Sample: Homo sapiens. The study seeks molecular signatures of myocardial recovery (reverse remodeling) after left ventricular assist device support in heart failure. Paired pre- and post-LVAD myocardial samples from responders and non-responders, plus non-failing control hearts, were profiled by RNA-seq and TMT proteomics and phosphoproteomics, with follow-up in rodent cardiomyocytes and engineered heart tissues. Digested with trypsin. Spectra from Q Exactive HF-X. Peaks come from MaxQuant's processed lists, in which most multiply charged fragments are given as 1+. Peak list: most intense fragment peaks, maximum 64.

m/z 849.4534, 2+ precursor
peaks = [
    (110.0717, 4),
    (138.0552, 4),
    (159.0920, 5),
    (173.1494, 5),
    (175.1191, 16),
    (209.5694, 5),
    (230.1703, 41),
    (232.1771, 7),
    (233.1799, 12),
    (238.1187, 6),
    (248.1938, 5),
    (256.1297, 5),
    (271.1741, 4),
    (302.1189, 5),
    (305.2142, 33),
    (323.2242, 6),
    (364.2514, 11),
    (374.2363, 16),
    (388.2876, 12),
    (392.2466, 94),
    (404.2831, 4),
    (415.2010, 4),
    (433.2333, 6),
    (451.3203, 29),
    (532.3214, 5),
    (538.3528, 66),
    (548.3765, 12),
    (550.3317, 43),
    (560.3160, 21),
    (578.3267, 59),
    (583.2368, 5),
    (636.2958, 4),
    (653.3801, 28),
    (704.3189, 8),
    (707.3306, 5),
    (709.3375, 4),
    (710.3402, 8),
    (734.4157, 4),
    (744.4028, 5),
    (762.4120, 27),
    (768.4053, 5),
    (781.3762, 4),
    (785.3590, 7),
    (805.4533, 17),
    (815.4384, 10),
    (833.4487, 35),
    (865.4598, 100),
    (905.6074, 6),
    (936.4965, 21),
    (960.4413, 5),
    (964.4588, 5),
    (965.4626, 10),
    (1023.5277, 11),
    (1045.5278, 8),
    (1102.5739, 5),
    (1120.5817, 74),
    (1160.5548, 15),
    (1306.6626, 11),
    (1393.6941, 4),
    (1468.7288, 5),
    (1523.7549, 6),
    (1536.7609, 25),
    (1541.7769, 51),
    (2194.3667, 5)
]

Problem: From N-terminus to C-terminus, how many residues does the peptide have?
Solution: 10 residues.

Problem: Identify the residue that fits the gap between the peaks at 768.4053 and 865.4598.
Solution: Measured gap 97.0545 versus residue mass 97.0528: a match to proline (P).

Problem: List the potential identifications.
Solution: (tmtpro)-SWPSAPDDSK(tmtpro) (99%)

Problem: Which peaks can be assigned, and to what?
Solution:
| m/z | ion |
|---|---|
| 159.09 | immonium W |
| 238.12 | int PSA-H2O |
| 256.13 | int PSA |
| 305.21 | cleaved tag |
| 364.25 | a1 |
| 392.25 | b1 |
| 433.23 | y5^2 |
| 451.32 | y1 |
| 538.35 | y2 |
| 550.33 | a2 |
| 560.32 | b2-H2O |
| 578.33 | b2 |
| 583.24 | int PSAPDD |
| 653.38 | y3 |
| 734.42 | a4 |
| 744.40 | b4-H2O |
| 762.41 | b4 |
| 768.41 | y4 |
| 805.45 | a5 |
| 815.44 | b5-H2O |
| 833.45 | b5 |
| 865.46 | y5 |
| 936.50 | y6 |
| 1023.53 | y7 |
| 1045.53 | b7 |
| 1102.57 | y8-H2O |
| 1120.58 | y8 |
| 1160.55 | b8 |
| 1306.66 | y9 |

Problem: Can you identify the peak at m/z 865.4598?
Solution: You are looking at y5 at m/z 865.4598, which corresponds to the last 5 residues (PDDSK), charge 1+.

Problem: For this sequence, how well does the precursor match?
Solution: The mass error is +0.3 ppm, as the calculated m/z is 849.4531.